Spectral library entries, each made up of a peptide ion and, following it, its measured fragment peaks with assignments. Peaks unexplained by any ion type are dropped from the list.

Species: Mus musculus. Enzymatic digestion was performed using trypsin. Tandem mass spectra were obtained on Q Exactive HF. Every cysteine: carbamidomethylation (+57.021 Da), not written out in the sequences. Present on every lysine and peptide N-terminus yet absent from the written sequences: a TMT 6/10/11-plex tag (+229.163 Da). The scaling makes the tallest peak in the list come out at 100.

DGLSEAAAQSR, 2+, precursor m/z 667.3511
101.072	18	immonium Q
112.087	14	immonium R-NH3
158.093	29	y1-NH3
175.119	69	y1
200.103	14	internal-AQ
230.170	75	intact tag
245.125	18	y2-NH3
262.151	15	y2
288.120	10	internal-SEA
345.197	44	b1
402.220	36	b2
461.247	12	y4
487.308	23	a3
515.303	33	b3
532.285	11	y5
584.325	13	b4-H2O
602.337	26	b4
603.322	43	y6
703.385	15	a5
731.378	82	b5
774.420	15	a6
802.416	78	b6
819.395	25	y8
873.453	59	b7
932.479	14	y9
944.487	24	b8
989.502	100	y10
Assignment confidence: 99%

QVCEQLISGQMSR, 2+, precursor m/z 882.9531
101.072	10	immonium Q
112.087	8	immonium R-NH3
158.093	10	y1-NH3
175.119	30	y1
230.170	100	intact tag
245.125	8	y2-NH3
273.120	10	internal-SGQ
290.081	6	internal-CE
330.234	29	a1
358.229	59	b1
418.140	12	internal-CEQ
429.303	9	a2
457.298	20	b2
578.273	8	y5
617.330	13	b3
665.305	14	y6
746.371	17	b4
778.389	9	y7
846.434	8	a5
874.431	41	b5
891.474	8	y8
987.515	24	b6
1019.532	13	y9
1100.600	8	b7
1148.576	7	y10
1308.606	16	y11
1407.673	16	y12
Assignment confidence: 99%

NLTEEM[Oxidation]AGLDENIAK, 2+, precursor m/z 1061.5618
230.170	100	intact tag
316.218	20	a1
344.213	61	b1
376.276	54	y1
429.303	23	a2
447.313	48	y2
457.297	35	b2
530.351	6	a3
558.346	27	b3
560.397	13	y3
659.394	12	a4
669.379	5	b4-H2O
674.441	16	y4
687.388	37	b4
785.472	6	y5-H2O
788.437	18	a5
803.484	24	y5
816.431	40	b5
899.469	20	b6-CH4SO
918.511	11	y6
963.468	5	b6
970.508	11	b7-CH4SO
1027.526	14	b8-CH4SO
1029.563	28	precursor-CH4SO^2
1088.616	16	y8
1140.612	5	b9-CH4SO
1159.655	15	y9
1242.693	8	y10-CH4SO
1255.639	11	b10-CH4SO
1498.722	8	b12-CH4SO
Assignment confidence: 99%

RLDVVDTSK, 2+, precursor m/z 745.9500
230.170	100	intact tag
358.265	11	y1-H2O
376.276	35	y1
463.308	9	y2
564.356	34	y3
597.357	26	b3-NH3
614.383	42	b3
679.383	7	y4
696.426	7	b4-NH3
737.439	28	precursor-NH3^2
812.521	6	b5
877.521	15	y6
910.522	13	b6-NH3
927.547	47	b6
1105.630	7	y8
Assignment confidence: 99%